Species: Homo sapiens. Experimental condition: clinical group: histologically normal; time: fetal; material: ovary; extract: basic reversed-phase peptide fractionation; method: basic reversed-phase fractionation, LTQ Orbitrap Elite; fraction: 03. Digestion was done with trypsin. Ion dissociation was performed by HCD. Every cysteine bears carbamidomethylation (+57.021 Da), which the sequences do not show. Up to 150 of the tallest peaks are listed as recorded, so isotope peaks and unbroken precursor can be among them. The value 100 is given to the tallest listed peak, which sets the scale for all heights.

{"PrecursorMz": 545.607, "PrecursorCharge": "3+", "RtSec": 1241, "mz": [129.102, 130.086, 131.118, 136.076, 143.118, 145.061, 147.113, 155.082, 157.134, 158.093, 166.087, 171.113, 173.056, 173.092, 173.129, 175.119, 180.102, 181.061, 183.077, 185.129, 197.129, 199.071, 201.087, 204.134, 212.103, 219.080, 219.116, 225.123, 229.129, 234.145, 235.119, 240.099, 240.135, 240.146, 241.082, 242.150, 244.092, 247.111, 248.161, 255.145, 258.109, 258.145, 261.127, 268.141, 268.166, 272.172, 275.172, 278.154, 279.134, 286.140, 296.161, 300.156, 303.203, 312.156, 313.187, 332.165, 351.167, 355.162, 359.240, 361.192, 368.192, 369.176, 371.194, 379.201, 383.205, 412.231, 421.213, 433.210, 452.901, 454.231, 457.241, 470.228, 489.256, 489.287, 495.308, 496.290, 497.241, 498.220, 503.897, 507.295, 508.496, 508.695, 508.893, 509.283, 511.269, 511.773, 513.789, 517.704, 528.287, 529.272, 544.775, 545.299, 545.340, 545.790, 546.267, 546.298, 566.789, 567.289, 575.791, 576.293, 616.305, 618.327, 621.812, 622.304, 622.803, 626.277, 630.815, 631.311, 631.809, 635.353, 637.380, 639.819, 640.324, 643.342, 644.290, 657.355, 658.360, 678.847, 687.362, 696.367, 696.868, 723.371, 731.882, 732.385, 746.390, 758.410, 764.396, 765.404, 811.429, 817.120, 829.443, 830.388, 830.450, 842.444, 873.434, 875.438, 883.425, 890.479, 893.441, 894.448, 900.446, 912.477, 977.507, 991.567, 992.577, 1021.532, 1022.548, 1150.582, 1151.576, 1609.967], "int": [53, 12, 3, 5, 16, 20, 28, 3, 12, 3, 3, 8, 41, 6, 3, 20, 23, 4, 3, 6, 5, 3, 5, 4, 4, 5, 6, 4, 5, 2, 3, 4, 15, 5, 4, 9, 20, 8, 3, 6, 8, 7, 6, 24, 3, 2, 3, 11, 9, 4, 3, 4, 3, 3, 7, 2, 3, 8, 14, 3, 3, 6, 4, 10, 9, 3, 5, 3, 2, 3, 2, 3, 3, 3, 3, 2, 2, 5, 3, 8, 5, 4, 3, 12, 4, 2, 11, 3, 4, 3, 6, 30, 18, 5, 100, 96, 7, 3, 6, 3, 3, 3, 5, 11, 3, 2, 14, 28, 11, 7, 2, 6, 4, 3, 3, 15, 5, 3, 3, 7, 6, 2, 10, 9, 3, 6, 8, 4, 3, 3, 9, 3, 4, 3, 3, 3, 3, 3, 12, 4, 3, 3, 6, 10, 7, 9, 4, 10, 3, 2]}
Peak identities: 147.11 [y1 +K], 278.15 [y2 +M], 379.20 [y3 +T], 507.30 [y4 +K], 635.35 [y5 +Q], 764.40 [y6 +E], 893.44 [y7 +E], 1021.53 [y8 +K], 511.27 [y8 2+], 1150.58 [y9 +E], 575.79 [y9 2+], 639.82 [y10 2+ +Q], 696.37 [y11 2+ +L], 731.88 [y12 2+ +A], 173.06 [b1 +[Carbamyl]-E], 244.09 [b2 +A], 129.10 [y1-H2O], 130.09 [y1-NH3], 261.13 [y2-NH3], 361.19 [y3-H2O], 489.29 [y4-H2O], 618.33 [y5-NH3], 746.39 [y6-H2O], 875.44 [y7-H2O], 566.79 [y9-H2O 2+], 630.82 [y10-H2O 2+], 631.31 [y10-NH3 2+], 687.36 [y11-H2O 2+], 723.37 [y12-NH3 2+], 145.06 [a1], 313.19 [internal ALQ], 371.19 [internal LQE], 511.77 [y8 2+ 13C], 567.29 [y9-H2O 2+ 13C], 576.29 [y9 2+ 13C], 631.81 [y10-NH3 2+ 13C], 640.32 [y10 2+ 13C], 696.87 [y11 2+ 13C], 732.39 [y12 2+ 13C], 765.40 [y6 13C], 894.45 [y7 13C], 1151.58 [y9 13C]
Top hit: [Carbamyl]-EALQEKEEQKTMK
Match probability: 99%
Formula: C67H115N19O26S
Theoretical neutral mass: 1633.7981 Da
Explained intensity: 34%
Protein's organism: Homo sapiens
Precursor neutral mass: 1633.799 Da